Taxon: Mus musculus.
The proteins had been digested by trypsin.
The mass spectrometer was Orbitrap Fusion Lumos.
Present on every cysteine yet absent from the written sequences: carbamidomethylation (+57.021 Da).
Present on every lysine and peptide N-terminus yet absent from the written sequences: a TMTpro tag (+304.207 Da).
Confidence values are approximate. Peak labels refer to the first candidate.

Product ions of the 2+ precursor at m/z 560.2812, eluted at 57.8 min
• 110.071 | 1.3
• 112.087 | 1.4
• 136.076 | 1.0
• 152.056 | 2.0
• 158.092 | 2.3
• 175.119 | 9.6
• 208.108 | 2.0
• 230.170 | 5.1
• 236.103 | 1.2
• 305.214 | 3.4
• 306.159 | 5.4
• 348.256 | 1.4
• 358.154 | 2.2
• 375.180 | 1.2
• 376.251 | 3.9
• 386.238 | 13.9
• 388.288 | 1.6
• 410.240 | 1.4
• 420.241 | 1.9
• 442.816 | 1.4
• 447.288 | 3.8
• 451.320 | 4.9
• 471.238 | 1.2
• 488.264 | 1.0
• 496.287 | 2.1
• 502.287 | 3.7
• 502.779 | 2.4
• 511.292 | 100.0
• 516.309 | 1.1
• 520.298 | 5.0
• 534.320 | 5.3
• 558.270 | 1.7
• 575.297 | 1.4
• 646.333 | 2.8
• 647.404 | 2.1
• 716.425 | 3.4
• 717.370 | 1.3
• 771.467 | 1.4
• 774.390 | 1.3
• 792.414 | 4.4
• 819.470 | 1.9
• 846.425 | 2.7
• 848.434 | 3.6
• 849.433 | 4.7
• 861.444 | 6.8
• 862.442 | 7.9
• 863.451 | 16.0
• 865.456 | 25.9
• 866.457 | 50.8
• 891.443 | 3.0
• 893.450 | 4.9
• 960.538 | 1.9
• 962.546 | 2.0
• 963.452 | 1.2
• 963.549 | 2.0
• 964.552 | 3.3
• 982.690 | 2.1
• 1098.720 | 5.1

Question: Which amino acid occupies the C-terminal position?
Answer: R, arginine.

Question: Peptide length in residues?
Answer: It contains 7 residues.

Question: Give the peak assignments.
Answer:
y1 +R: 175.119
y2 +M: 306.159
b1 +A: 376.251
b2 +A: 447.288
b3 +S: 534.320
b4 +L: 647.404
y1-NH3: 158.092
y3-H3PO4: 375.180
y4-H3PO4: 488.264
y5-H3PO4: 575.297
y6-H3PO4: 646.333
b3-H2O: 516.309
b5-H3PO4: 716.425
a1: 348.256
p-H3PO4^2: 511.292
immonium R-NH3: 112.087
cleaved tag: 305.214

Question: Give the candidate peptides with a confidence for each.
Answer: AASLS(ph)MR
Conf.: 0.99